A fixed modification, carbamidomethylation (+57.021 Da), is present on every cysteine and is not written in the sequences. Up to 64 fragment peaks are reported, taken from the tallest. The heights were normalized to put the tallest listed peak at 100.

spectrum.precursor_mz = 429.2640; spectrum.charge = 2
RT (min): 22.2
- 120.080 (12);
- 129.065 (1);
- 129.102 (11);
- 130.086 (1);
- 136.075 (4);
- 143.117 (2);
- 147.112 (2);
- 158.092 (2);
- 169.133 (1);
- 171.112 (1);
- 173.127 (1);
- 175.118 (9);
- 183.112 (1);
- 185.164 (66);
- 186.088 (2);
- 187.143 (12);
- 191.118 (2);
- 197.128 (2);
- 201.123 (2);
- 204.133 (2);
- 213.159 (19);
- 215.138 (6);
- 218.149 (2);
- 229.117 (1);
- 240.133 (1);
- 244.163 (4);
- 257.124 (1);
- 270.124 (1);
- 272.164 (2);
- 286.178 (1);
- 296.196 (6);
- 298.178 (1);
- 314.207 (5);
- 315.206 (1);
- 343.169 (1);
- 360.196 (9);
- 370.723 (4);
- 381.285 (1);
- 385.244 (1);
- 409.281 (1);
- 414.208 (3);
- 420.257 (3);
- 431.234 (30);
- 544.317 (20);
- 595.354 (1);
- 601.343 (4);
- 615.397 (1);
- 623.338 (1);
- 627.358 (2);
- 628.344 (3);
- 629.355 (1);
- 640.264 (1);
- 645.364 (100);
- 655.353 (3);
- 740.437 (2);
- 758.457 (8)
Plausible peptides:
- VITLAGQR (99%)
Formula: C37H68N12O11 | Monoisotopic mass: 856.5131 Da | Error: +0.5 ppm | Backbone bonds with an ion: 5 of 7 | Protein match: Phosphatidylinositol-4,5-bisphosphate 4-phosphatase (pipp-4p, A0ACB0DPY6) | Organism: Caenorhabditis elegans | Neutral mass: 856.513 Da
Identified fragments:
- 120.080 (12) = ?;
- 129.065 (1) = internal AG;
- 129.102 (11) = ?;
- 130.086 (1) = ?;
- 136.075 (4) = ?;
- 143.117 (2) = ?;
- 147.112 (2) = ?;
- 158.092 (2) = y1-17;
- 169.133 (1) = ?;
- 171.112 (1) = ?;
- 173.127 (1) = ?;
- 175.118 (9) = y1;
- 183.112 (1) = ?;
- 185.164 (66) = a2;
- 186.088 (2) = internal GQ;
- 187.143 (12) = internal IT-28;
- 191.118 (2) = ?;
- 197.128 (2) = internal IT-18;
- 201.123 (2) = ?;
- 204.133 (2) = ?;
- 213.159 (19) = b2;
- 215.138 (6) = internal IT;
- 218.149 (2) = ?;
- 229.117 (1) = ?;
- 240.133 (1) = ?;
- 244.163 (4) = ?;
- 257.124 (1) = internal AGQ;
- 270.124 (1) = ?;
- 272.164 (2) = ?;
- 286.178 (1) = ?;
- 296.196 (6) = b3-18;
- 298.178 (1) = ?;
- 314.207 (5) = b3;
- 315.206 (1) = ?;
- 343.169 (1) = y3-17;
- 360.196 (9) = y3;
- 370.723 (4) = y7-18^2;
- 381.285 (1) = ?;
- 385.244 (1) = ?;
- 409.281 (1) = b4-18;
- 414.208 (3) = y4-17;
- 420.257 (3) = p-18^2;
- 431.234 (30) = y4;
- 544.317 (20) = y5;
- 595.354 (1) = ?;
- 601.343 (4) = ?;
- 615.397 (1) = ?;
- 623.338 (1) = ?;
- 627.358 (2) = y6-18;
- 628.344 (3) = y6-17;
- 629.355 (1) = ?;
- 640.264 (1) = ?;
- 645.364 (100) = y6;
- 655.353 (3) = ?;
- 740.437 (2) = y7-18;
- 758.457 (8) = ?

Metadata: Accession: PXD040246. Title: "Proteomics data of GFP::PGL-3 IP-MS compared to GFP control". Sample: Caenorhabditis elegans. Conditions of this sample: material: embryos; treatment: heat stress (26 °C); extract: GFP-Trap immunoprecipitation. The protease here was trypsin. Peptides were fragmented with HCD and the spectra were recorded on Orbitrap Exploris 480.